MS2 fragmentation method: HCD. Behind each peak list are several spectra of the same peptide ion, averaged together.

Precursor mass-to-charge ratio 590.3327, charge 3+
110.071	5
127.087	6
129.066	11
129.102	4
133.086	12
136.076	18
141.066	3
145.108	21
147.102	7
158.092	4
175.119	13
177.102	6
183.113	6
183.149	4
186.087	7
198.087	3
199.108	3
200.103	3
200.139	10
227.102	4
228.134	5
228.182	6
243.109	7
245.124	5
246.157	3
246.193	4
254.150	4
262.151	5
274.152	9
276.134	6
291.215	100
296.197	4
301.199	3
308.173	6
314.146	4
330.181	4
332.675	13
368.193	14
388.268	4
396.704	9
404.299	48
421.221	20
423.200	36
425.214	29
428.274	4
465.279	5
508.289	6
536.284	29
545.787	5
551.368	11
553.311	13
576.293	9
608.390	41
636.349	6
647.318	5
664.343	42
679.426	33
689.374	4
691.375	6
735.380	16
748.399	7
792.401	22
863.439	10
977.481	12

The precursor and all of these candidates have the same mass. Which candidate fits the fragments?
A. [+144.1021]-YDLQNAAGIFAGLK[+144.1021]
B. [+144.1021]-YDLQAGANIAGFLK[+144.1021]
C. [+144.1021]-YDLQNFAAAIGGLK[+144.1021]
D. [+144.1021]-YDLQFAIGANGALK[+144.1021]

B. The b and y ions that match come to 9 for A, 13 for B, 7 for C and 7 for D.

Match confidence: near certain, 99%
Ions assigned: y1 at 291.215, y2 at 404.299, b4 at 664.343, y4 at 608.390, b2 at 423.200, y5 at 679.426, b3 at 536.284, b6 at 792.401, intact tag at 145.108, immonium Y at 136.076, b5 at 735.380, b8 at 977.481, y3 at 551.368, int(AG) at 129.066, b7 at 863.439, int(NI-CO) at 200.139, int(AN) at 186.087, int(GAN) at 243.109, a4 at 636.349, a3 at 508.289, int(AGF) at 276.134, b1 at 308.173, b4-NH3 at 647.318, int(NI) at 228.134, int(AGAN) at 314.146, int(AN-CO) at 158.092, int(QA) at 200.103